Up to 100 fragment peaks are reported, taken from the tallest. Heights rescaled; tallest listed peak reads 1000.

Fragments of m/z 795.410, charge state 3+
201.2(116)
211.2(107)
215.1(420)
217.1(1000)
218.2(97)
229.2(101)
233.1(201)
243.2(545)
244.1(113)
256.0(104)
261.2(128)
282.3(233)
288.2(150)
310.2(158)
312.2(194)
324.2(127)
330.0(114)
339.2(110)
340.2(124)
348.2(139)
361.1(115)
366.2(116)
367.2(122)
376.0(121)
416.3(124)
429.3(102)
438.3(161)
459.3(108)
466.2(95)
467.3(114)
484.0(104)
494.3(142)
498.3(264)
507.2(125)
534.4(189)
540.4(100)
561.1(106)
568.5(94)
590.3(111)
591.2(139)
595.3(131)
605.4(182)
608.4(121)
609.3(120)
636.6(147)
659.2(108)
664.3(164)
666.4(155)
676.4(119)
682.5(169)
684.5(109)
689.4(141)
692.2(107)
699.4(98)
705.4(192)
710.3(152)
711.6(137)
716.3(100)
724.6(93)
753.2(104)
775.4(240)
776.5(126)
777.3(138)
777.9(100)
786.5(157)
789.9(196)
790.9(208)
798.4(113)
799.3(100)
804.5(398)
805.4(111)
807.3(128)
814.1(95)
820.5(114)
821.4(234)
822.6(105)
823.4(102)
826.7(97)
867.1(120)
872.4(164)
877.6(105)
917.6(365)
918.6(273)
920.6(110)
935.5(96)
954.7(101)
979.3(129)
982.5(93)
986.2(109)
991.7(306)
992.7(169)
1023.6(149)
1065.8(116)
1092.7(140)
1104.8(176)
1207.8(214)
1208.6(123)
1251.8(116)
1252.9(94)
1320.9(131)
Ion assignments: y(2) +PT (217.1) | y(3) +A (288.2) | y(5) +PL (498.3) | y(7) +WH (821.4) | y(9) +GI (991.7) | y(10) +T (1092.7) | y(11) +D (1207.8) | y(12) +L (1320.9) | y(14)^2 +LF (790.9) | b(2) +IE (243.2) | b(5) +YSD (608.4) | b(6) +P (705.4) | b(7) +V (804.5) | b(8) +L (917.6) | b(5)-18 (590.3) | b(7)-18 (786.5) | a(2) (215.1) | b(7) iso1 (805.4) | y(7) iso1 (822.6) | b(8) iso1 (918.6) | y(11) iso1 (1208.6)
Call: IEYSDPVLFLDTGIWHPLAPT, 98%
Molecular formula: C114H166N24O32
Theoretical neutral mass: 2383.2100 Da
Intensity explained: 36%
Bond coverage: 13 of 20
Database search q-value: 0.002

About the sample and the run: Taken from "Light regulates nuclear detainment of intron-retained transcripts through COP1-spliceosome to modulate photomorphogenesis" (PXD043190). The sample analysed here came from Arabidopsis thaliana. Conditions of this sample: genotype: DCS4 overexpression (Flag tag); treatment: immunoprecipitation bait DCS4 (Flag tag). Proteolytic enzyme: trypsin. These are HCD spectra acquired on Orbitrap Fusion. Fragment m/z values are accurate only to about 0.5.